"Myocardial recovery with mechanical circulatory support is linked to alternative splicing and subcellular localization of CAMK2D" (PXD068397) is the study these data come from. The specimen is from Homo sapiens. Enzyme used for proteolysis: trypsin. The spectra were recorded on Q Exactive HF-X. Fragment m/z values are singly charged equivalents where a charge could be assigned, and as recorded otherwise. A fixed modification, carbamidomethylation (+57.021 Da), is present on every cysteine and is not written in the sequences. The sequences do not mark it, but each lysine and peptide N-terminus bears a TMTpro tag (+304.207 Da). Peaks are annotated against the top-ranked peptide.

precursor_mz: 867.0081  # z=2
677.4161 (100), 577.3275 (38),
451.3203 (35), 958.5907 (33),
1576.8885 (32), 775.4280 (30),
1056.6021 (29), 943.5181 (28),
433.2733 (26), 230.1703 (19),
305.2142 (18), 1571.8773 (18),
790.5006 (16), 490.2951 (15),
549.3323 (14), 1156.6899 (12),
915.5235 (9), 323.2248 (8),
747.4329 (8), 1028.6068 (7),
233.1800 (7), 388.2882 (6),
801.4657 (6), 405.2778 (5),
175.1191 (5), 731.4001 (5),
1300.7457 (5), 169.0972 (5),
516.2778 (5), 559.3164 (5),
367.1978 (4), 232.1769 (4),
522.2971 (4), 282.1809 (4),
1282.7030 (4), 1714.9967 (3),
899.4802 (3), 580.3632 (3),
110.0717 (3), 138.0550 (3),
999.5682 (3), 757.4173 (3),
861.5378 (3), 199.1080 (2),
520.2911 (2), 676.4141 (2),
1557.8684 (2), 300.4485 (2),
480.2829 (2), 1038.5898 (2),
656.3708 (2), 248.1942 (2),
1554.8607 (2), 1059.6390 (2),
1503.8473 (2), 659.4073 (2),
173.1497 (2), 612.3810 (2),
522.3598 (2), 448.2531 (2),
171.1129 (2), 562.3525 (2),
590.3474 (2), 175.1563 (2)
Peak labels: 451.3203 is y1; 580.3632 is y2; 677.4161 is y3; 790.5006 is y4; 861.5378 is y5; 958.5907 is y6; 1059.6390 is y7; 1156.6899 is y8; 1300.7457 is y10; 433.2733 is b1; 490.2951 is b2; 577.3275 is b3; 775.4280 is b5; 943.5181 is b7; 1056.6021 is b8; 1282.7030 is b10; 562.3525 is y2-H2O; 659.4073 is y3-H2O; 559.3164 is b3-H2O; 656.3708 is b4-H2O; 757.4173 is b5-H2O; 1038.5898 is b8-H2O; 405.2778 is a1; 549.3323 is a3; 747.4329 is a5; 915.5235 is a7; 1028.6068 is a8; 169.0972 is internal-PA; 171.1129 is internal-PT-CO; 199.1080 is internal-PT; 282.1809 is internal-PAL; 367.1978 is internal-PTPA; 480.2829 is internal-PTPAL; 305.2142 is intact tag
Candidates:
#1 QGSPTPALPEK, 99%
Calculated monoisotopic mass: 1732.0016 Da
Precursor error: +0.0 ppm
Intensity explained: 75%
Bonds covered: 10 of 10
From protein: Tensin-1 (TNS1, Q9HBL0)
Position in protein: 1483-1493
Residues whose order the peaks leave open: none